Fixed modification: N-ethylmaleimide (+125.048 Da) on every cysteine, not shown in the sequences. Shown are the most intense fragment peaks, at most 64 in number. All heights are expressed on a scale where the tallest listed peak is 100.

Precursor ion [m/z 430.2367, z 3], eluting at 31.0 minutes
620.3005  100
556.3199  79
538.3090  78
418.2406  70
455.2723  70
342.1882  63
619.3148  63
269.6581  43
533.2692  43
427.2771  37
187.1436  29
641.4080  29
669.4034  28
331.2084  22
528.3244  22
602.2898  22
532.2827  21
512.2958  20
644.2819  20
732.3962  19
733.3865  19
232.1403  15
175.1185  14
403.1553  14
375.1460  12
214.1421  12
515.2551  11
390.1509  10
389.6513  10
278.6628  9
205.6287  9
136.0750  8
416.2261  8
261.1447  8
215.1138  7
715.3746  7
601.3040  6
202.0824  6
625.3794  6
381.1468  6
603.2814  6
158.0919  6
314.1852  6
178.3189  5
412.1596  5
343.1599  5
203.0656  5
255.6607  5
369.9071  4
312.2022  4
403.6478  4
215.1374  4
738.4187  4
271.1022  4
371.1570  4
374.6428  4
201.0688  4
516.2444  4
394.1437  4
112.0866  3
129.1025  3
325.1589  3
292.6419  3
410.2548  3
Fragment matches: 175.1185 y_1, 232.1403 y_2, 331.2084 y_3, 418.2406 y_4, 533.2692 y_5, 620.3005 y_6, 733.3865 y_7, 342.1882 b_3, 455.2723 b_4, 556.3199 b_5, 278.6628 b_5++, 669.4034 b_6, 158.0919 y_1-NH3, 215.1138 y_2-NH3, 314.1852 y_3-NH3, 515.2551 y_5-H2O, 516.2444 y_5-NH3, 602.2898 y_6-H2O, 715.3746 y_7-H2O, 325.1589 b_3-NH3, 538.3090 b_5-H2O, 269.6581 b_5-H2O++, 738.4187 b_7-H2O, 427.2771 a_4, 528.3244 a_5, 641.4080 a_6, 187.1436 int IT-CO, 203.0656 int SN[Deamidated], 215.1374 int IT, 112.0866 immonium R-NH3
Best hit: RANITISN[Deamidated]SVGR, 0.99
Modifications: deamidation on N8 | Calculated monoisotopic mass: 1287.6895 Da | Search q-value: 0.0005 | Measured neutral mass: 1287.688 Da

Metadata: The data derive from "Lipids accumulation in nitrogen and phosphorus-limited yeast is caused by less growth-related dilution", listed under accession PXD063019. The study's record names Yarrowia lipolytica and Rhodotorula toruloides. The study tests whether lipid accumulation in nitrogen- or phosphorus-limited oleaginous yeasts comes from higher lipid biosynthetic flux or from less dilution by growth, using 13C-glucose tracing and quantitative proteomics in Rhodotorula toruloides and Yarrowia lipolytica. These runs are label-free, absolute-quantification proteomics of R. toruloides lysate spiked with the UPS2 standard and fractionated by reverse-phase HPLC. Recorded for this sample: strain: IFO0880; material: cells; method: label-free data-dependent acquisition, Orbitrap Fusion Lumos. Proteins were digested with trypsin. The method of fragmentation was HCD.